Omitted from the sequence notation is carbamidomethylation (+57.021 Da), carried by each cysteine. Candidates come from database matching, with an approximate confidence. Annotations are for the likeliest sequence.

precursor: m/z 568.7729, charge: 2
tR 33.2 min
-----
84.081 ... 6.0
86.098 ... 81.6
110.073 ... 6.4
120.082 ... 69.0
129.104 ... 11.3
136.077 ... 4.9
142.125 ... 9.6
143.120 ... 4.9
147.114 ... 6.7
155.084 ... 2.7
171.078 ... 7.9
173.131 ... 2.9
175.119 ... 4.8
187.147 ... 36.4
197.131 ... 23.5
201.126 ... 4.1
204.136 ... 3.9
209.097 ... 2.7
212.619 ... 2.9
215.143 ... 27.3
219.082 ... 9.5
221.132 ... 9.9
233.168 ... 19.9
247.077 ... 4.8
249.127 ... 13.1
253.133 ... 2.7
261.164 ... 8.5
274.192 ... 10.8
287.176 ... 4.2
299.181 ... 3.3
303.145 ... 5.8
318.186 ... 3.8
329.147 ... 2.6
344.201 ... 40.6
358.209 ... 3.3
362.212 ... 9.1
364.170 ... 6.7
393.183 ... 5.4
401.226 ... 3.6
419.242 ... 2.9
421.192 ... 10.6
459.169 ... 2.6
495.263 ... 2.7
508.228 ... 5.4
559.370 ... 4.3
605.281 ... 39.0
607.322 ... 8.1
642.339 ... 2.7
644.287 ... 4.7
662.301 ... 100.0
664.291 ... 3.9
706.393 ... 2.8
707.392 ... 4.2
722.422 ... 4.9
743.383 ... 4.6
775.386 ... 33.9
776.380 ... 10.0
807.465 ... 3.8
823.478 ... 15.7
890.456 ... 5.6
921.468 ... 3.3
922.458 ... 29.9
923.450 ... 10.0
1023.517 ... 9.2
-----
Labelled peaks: 84.081: imm(K-NH3); 110.073: imm(H); 120.082: imm(F); 129.104: y1-H2O+; 147.114: y1+; 204.136: y2+; 219.082: a2+; 247.077: b2+; 358.209: y4+; 495.263: y5+; 642.339: y6+; 743.383: y7+; 890.456: y8+
Leading candidate: DMFTFHGPGK
Estimated confidence: 0.85
Competing matches: another sequence or form, probability 0.15
Modifications: none
Theoretical neutral mass: 1135.5121 Da
Mass error: +16.9 ppm
Bond coverage: 7 of 9
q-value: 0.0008
Source protein: E3 SUMO-protein ligase RanBP2 (RANBP2, P49792)
Location: 1130-1139
Precursor neutral mass: 1135.531 Da
Termini: one end was not made by the enzyme
Order not fixed by the main ion series: D1-M2, G7-P8

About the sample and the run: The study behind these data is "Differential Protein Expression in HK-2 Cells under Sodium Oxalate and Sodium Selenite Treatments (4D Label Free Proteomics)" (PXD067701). Species: Homo sapiens. Recorded for this sample: strain: HK-2; material: cells; treatment: sodium oxalate. enzyme=trypsin. The mass spectrometer used was Q Exactive, with HCD as the fragmentation method.